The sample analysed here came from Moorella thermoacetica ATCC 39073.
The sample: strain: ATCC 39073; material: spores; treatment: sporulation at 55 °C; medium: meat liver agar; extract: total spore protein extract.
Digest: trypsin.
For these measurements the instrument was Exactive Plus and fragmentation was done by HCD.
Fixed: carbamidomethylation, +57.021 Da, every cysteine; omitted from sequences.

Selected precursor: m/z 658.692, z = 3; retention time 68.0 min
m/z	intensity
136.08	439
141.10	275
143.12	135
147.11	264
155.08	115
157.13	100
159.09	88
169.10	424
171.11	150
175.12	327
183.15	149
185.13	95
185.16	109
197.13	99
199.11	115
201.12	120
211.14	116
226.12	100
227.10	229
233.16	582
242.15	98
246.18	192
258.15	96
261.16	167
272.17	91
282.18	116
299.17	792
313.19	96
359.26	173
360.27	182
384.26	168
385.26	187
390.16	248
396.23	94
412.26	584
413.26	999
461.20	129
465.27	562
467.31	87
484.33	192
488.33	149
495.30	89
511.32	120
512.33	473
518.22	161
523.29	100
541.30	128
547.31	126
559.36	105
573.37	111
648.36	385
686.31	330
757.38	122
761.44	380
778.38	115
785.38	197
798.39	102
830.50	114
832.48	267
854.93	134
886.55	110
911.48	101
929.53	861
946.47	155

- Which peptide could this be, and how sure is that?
  1) FIPEYAGPAVPAITSAIEK - confident

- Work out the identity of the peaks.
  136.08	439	immonium Y
141.10	275	unassigned
143.12	135	unassigned
147.11	264	y1
155.08	115	unassigned
157.13	100	unassigned
159.09	88	unassigned
169.10	424	unassigned
171.11	150	unassigned
175.12	327	unassigned
183.15	149	unassigned
185.13	95	unassigned
185.16	109	unassigned
197.13	99	unassigned
199.11	115	unassigned
201.12	120	unassigned
211.14	116	unassigned
226.12	100	internal AGP
227.10	229	unassigned
233.16	582	a2
242.15	98	unassigned
246.18	192	unassigned
258.15	96	y2-H2O
261.16	167	b2
272.17	91	unassigned
282.18	116	internal PAI
299.17	792	unassigned
313.19	96	unassigned
359.26	173	unassigned
360.27	182	unassigned
384.26	168	unassigned
385.26	187	unassigned
390.16	248	internal PEY
396.23	94	unassigned
412.26	584	unassigned
413.26	999	unassigned
461.20	129	internal PEYA
465.27	562	y9++
467.31	87	unassigned
484.33	192	unassigned
488.33	149	unassigned
495.30	89	unassigned
511.32	120	unassigned
512.33	473	unassigned
518.22	161	internal PEYAG
523.29	100	unassigned
541.30	128	unassigned
547.31	126	y5
559.36	105	unassigned
573.37	111	unassigned
648.36	385	y6
686.31	330	unassigned
757.38	122	unassigned
761.44	380	y7
778.38	115	b7
785.38	197	unassigned
798.39	102	unassigned
830.50	114	unassigned
832.48	267	y8
854.93	134	unassigned
886.55	110	unassigned
911.48	101	unassigned
929.53	861	y9
946.47	155	b9

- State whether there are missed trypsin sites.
  Zero missed sites.